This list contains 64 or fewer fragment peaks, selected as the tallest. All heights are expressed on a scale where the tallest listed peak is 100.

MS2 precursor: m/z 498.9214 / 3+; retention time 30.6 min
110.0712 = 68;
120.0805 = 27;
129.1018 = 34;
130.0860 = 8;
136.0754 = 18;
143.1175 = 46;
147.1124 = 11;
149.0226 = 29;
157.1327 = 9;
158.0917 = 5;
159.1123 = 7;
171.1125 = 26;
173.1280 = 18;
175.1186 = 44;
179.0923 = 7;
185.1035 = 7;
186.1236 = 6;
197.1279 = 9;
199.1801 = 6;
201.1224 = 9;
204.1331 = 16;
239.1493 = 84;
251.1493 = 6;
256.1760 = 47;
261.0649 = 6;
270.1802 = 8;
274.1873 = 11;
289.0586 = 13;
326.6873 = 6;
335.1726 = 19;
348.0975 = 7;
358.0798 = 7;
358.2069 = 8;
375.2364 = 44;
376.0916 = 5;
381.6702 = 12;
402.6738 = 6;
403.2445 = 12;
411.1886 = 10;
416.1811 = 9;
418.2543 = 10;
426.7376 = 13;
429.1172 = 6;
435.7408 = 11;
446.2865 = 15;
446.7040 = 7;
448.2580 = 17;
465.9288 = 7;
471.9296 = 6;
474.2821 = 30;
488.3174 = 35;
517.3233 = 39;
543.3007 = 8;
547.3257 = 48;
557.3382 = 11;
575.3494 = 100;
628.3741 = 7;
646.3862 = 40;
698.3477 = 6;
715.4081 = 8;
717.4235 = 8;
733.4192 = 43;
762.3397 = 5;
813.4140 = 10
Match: VRFAC[+47.9847]HSASLTVR (fairly confident, 90%)
Formula: C62H103N21O20S | Calculated mass: 1493.7409 Da | Precursor mass error: +1.0 ppm | Explained intensity: 62% | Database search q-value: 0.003 | Source protein: Non-POU domain-containing octamer-binding protein (NONO, Q15233) | Protein's organism: Homo sapiens | Order taken from the database: none
Fragment matches: 575.3494 [y5+], 239.1493 [b2-NH3+], 110.0712 [immonium H], 256.1760 [b2+], 375.2364 [y3+], 175.1186 [y1+], 733.4192 [y7+], 646.3862 [y6+], 488.3174 [y4+], 474.2821 [b4+], 120.0805 [b2-NH3++], 173.1280 [internal-SL-CO], 446.2865 [a4+], 426.7376 [y8-H2O++], 289.0586 [internal-C[+47.9847]H], 381.6702 [b6++], 403.2445 [b3+], 274.1873 [y2+], 435.7408 [y8++], 557.3382 [y5-H2O+], 201.1224 [internal-SL], 416.1811 [b7-H2O++], 715.4081 [y7-H2O+], 358.2069 [y3-NH3+], 358.0798 [internal-C[+47.9847]HS-H2O], 628.3741 [y6-H2O+], 698.3477 [y12++], 261.0649 [internal-C[+47.9847]H-CO], 158.0917 [y1-NH3+], 376.0916 [internal-C[+47.9847]HS], 762.3397 [b6+]

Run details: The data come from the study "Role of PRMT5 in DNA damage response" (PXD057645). The biological material was derived from Homo sapiens. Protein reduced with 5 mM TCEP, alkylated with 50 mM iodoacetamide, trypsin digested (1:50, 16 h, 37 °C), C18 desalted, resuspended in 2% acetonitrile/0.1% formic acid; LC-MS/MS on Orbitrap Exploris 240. Sample conditions: treatment: untreated. Proteins were digested with trypsin. Instrument: Orbitrap Exploris 240; fragmentation: HCD.